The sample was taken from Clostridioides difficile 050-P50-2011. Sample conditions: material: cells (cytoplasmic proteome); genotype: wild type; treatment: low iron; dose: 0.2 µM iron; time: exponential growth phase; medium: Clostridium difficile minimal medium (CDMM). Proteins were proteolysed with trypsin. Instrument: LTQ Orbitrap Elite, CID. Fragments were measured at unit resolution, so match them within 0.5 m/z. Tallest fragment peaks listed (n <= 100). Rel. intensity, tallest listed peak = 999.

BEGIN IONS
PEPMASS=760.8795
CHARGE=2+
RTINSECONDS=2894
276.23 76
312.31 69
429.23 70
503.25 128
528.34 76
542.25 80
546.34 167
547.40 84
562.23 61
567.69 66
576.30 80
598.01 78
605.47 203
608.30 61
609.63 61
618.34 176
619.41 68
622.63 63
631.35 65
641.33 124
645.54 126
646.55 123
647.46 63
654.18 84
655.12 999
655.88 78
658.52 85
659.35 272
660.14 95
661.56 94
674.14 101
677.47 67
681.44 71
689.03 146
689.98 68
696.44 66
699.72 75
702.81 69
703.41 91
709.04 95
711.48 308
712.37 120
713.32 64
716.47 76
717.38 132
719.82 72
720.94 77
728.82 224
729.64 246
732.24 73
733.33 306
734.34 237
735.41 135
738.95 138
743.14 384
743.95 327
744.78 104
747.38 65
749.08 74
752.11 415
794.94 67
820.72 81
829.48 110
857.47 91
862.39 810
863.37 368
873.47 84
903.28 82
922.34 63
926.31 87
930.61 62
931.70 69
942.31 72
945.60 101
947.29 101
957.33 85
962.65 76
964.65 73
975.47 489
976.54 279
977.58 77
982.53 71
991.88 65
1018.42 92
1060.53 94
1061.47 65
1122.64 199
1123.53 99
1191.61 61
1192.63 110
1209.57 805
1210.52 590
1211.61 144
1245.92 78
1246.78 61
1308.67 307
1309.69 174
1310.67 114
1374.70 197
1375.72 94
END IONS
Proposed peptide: VLVSM[Oxidation]IEDDNLEK (99%)
PTMs: oxidation on M5
Chemical formula: C64H109N15O25S
Theoretical neutral mass: 1519.7440 Da
Bond coverage: 11 of 12
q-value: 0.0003
Order not fixed by the main ion series: N10-L11
Labelled peaks:
- y2, 276.23
- b3, 312.31
- y4, 503.25
- b5-18, 528.34
- b5, 546.34
- y10(2+), 605.47
- y5, 618.34
- y5 isotope, 619.41
- b6-18, 641.33
- y11(2+), 655.12
- b6, 659.35
- y12(2+), 711.48
- y6, 733.33
- prec-18(2+), 752.11
- y7, 862.39
- y7 isotope, 863.37
- y8, 975.47
- y8 isotope, 976.54
- b9, 1018.42
- y9, 1122.64
- y9 isotope, 1123.53
- y10-18, 1191.61
- y10, 1209.57
- y10 isotope, 1210.52
- y11, 1308.67
- y11 isotope, 1309.69
- b12, 1374.70
- b12 isotope, 1375.72